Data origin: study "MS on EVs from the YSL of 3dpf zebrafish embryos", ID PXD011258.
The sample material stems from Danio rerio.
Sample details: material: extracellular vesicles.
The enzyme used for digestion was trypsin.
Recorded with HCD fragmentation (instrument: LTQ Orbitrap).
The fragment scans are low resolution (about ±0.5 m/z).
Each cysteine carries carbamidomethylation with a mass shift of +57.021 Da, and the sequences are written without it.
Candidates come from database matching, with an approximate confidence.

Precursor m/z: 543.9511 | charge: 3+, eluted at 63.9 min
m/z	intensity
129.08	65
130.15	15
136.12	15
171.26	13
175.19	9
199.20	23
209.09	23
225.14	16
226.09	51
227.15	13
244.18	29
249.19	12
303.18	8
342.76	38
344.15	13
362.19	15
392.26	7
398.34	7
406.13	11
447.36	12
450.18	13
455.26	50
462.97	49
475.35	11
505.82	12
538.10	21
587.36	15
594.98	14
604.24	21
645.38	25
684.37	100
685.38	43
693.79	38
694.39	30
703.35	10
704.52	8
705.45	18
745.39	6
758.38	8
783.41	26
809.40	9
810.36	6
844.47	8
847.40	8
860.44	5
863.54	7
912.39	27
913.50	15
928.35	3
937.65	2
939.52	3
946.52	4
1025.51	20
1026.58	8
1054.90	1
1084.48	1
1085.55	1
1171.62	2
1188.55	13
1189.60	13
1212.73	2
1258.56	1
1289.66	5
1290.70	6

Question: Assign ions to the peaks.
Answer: 175.19: y1; 303.18: y2; 450.18: y3; 587.36: y4; 684.37: y5; 783.41: y6; 392.26: y6^2; 912.39: y7; 1025.51: y8; 1188.55: y9; 594.98: y9^2; 1289.66: y10; 645.38: y10^2; 693.79: y11^2; 462.97: y11^3; 758.38: y12^2; 505.82: y12^3; 244.18: b2; 171.26: b3^2; 847.40: b7; 946.52: b8; 1171.62: y9-NH3; 226.09: b2-H2O or y3^2; 342.76: y8^3 or y5^2; 538.10: precursor-H2O^3; 136.12: immonium Y; 685.38: y5 M+1; 913.50: y7 M+1; 1026.58: y8 M+1

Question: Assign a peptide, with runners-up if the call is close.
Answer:
  DKPTYLEVPHFQR [99%]

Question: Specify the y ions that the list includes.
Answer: y1, y2, y3, y4, y5, y6, y7, y8, y9, y10, y11 and y12.

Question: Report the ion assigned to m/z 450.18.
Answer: That peak, m/z 450.18, is y3: the last 3 residues (FQR), charge 1+.